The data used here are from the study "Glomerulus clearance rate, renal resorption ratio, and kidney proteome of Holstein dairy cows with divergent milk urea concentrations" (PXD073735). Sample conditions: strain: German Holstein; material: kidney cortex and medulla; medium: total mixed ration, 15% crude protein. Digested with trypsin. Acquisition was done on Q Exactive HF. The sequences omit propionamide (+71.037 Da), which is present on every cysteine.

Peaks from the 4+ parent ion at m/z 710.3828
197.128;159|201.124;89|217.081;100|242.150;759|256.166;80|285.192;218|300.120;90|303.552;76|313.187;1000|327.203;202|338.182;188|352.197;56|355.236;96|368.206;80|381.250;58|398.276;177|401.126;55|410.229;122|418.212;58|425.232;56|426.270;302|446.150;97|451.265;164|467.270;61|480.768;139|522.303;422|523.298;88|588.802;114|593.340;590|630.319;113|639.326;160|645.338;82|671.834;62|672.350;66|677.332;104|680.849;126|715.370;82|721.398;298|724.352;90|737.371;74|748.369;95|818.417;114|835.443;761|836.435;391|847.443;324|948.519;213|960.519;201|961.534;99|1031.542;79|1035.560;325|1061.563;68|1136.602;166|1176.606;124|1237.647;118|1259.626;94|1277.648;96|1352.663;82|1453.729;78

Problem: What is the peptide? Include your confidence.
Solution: AAVAIPNRPPDAVLTDTTSLNQAALYR [firm]

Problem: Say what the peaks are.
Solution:
338.182,y2 +YR
451.265,y3 +L
522.303,y4 +A
593.340,y5 +A
721.398,y6 +Q
835.443,y7 +N
948.519,y8 +L
1035.560,y9 +S
1136.602,y10 +T
1237.647,y11 +T
1352.663,y12 +D
1453.729,y13 +T
242.150,b3 +AAV
313.187,b4 +A
426.270,b5 +I
818.417,y7-NH3
285.192,a4
398.276,a5
201.124,internal SL
217.081,internal TD
256.166,internal AAL
355.236,internal AVAI
368.206,internal PNR
381.250,internal VAIP
677.332,internal PNRPPD

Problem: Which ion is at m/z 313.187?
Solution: You are looking at b4 at m/z 313.187, which corresponds to the first 4 residues (AAVA), charge 1+.

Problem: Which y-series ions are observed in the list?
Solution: y2, y3, y4, y5, y6, y7, y8, y9, y10, y11, y12 and y13.

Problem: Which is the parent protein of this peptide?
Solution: Peroxisomal multifunctional enzyme type 2 (HSD17B4, A0AAA9TEQ9), residues 480 to 506; it is shared, with other genes numbering 1.

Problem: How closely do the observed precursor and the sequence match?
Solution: Using the theoretical m/z of 710.3832, one obtains an error of -0.5 ppm.